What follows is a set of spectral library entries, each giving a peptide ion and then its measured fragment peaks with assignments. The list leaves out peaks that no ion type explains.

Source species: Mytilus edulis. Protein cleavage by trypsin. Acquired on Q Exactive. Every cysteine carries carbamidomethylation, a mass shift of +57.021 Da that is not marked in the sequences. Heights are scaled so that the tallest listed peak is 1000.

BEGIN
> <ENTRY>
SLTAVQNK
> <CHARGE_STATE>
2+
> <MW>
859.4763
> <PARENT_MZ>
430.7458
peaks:
60.045 (58) (a1+)
72.081 (142) (imm. V)
74.060 (71) (imm. T)
84.044 (86) (imm. Q-NH3)
84.081 (207) (imm. K-NH3)
86.096 (831) (imm. L/I)
87.055 (83) (imm. N)
101.071 (51) (imm. Q)
129.102 (276) (y1-H2O+)
130.086 (62) (y1-NH3+)
145.097 (64) (TA-CO internal)
147.112 (89) (y1+)
173.092 (87) (TA internal)
173.128 (1000) (a2+)
201.123 (216) (b2+)
228.134 (53) (VQ internal)
261.155 (145) (y2+)
371.203 (69) (y3-H2O+)
372.185 (84) (y3-NH3+)
389.211 (74) (y3+)
488.282 (148) (y4+)
559.319 (101) (y5+)
660.364 (194) (y6+)
END
Match probability: 0.99

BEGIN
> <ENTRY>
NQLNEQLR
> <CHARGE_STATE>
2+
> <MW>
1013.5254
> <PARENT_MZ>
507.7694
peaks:
84.045 (183) (imm. E-H2O)
86.097 (799) (imm. L/I)
87.055 (486) (a1+)
101.071 (104) (imm. Q)
158.092 (89) (y1-NH3+)
175.119 (471) (y1+)
226.082 (494) (b2-NH3+)
243.108 (487) (b2+)
244.092 (76) (NE internal)
288.202 (158) (y2+)
356.192 (105) (b3+)
416.260 (242) (y3+)
441.742 (109) (y7-H2O++)
527.293 (84) (y4-H2O+)
545.302 (236) (y4+)
642.325 (187) (y5-NH3+)
659.345 (988) (y5+)
772.429 (1000) (y6+)
883.460 (92) (y7-NH3+)
END
Match probability: 0.99

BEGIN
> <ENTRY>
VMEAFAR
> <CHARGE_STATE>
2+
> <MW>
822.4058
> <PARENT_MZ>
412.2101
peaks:
72.081 (1000) (imm. V)
104.053 (259) (imm. M)
120.081 (358) (imm. F)
158.090 (67) (y1-NH3+)
175.118 (328) (y1+)
201.086 (73) (EA internal)
203.121 (814) (a2+)
219.112 (65) (AF internal)
229.129 (131) (y2-NH3+)
231.116 (110) (b2+)
233.095 (68) (ME-CO internal)
246.155 (59) (y2+)
261.089 (86) (ME internal)
376.196 (95) (y3-NH3+)
393.224 (115) (y3+)
464.261 (450) (y4+)
575.293 (88) (y5-H2O+)
593.302 (966) (y5+)
724.342 (307) (y6+)
END
Match probability: 0.99